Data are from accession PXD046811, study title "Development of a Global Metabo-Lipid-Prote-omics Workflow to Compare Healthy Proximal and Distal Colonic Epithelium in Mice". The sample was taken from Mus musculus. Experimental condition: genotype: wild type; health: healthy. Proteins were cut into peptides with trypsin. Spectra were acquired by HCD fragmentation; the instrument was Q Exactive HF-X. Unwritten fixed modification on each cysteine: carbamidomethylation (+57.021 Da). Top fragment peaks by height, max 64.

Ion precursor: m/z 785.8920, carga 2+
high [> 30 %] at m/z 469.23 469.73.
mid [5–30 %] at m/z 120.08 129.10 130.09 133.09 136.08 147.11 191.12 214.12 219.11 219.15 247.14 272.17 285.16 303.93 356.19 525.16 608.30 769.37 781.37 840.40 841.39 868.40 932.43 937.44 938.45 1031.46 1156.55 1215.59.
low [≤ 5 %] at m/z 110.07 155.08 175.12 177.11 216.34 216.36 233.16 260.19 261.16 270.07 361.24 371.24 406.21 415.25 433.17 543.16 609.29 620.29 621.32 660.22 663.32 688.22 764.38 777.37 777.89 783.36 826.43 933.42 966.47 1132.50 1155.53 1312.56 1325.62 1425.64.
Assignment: [Carbamyl]-LGAAPSVYGGAGGHGTR (toss-up, 40%)
Labelled peaks:
| m/z | ion |
|---|---|
| 110.07 | immonium H |
| 129.10 | a1 |
| 136.08 | immonium Y |
| 175.12 | y1 |
| 214.12 | b2 |
| 285.16 | b3 |
| 356.19 | b4 |
| 608.30 | y13²⁺ |
| 769.37 | y9 |
| 932.43 | y10 |
| 1215.59 | y13 |